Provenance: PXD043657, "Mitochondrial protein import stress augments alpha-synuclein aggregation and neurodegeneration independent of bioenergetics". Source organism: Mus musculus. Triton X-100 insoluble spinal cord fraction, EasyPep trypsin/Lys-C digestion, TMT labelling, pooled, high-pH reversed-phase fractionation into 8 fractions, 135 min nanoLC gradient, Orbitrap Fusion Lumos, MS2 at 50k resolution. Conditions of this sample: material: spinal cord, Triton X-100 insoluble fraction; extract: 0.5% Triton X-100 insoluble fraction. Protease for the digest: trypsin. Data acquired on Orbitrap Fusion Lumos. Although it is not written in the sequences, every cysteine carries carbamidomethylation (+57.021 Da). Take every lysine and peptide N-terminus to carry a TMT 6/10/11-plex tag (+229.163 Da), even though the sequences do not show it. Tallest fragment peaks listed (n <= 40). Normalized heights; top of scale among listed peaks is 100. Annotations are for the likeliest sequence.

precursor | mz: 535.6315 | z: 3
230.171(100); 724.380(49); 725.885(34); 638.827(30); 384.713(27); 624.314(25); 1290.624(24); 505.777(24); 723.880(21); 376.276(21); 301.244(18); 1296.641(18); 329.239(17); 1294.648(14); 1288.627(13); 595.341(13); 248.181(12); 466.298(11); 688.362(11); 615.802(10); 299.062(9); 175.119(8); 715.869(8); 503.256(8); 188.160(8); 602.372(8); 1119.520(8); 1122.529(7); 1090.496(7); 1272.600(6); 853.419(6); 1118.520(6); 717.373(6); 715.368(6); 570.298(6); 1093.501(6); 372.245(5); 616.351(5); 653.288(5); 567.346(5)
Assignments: 376.276 = y1; 505.777 = y6²⁺; 570.298 = y7²⁺; 638.827 = y8²⁺; 329.239 = b1; 466.298 = b2; 595.341 = b3; 301.244 = a1; 567.346 = a3; 230.171 = cleaved tag
Peptide candidates: {"VHELEQQNK with a sodium ion in place of a proton (+21.982 Da); the site is not settled": "90%"}
From protein: Neurofilament light polypeptide (Nefl, P08551)
Species: Mus musculus